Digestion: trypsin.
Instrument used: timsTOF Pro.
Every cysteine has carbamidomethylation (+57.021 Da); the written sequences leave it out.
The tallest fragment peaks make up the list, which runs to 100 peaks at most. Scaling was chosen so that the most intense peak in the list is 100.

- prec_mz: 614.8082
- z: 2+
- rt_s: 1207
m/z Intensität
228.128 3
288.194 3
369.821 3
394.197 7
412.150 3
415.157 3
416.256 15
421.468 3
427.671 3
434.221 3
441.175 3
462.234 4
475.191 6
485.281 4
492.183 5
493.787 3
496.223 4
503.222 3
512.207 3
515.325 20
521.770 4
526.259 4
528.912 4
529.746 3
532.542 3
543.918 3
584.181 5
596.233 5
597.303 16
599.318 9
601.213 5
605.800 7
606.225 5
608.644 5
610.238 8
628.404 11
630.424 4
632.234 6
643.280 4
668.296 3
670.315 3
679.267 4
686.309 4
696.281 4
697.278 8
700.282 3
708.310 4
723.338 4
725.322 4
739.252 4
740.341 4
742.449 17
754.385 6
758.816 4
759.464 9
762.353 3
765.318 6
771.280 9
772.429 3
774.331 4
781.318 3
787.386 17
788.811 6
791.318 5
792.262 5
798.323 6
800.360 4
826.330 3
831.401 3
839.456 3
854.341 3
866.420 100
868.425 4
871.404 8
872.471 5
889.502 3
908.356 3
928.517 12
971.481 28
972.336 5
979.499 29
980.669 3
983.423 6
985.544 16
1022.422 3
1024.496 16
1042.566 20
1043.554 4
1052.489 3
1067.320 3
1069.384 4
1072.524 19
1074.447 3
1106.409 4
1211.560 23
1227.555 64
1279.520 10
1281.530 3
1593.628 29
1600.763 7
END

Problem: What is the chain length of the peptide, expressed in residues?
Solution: 12 residues long.

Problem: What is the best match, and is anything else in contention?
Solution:
1. GEGGGENLVQLR (prob. 99%)

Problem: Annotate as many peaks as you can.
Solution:
y3: 416.256
y4: 515.325
y10(2+): 521.770
b7-NH3: 584.181
b7: 601.213
prec-H2O(2+): 605.800
y5: 628.404
b8-H2O: 696.281
b8-NH3: 697.278
y6: 742.449
y8: 928.517
y9: 985.544
y10: 1042.566

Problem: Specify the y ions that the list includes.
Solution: y3, y4, y5, y6, y8, y9 and y10.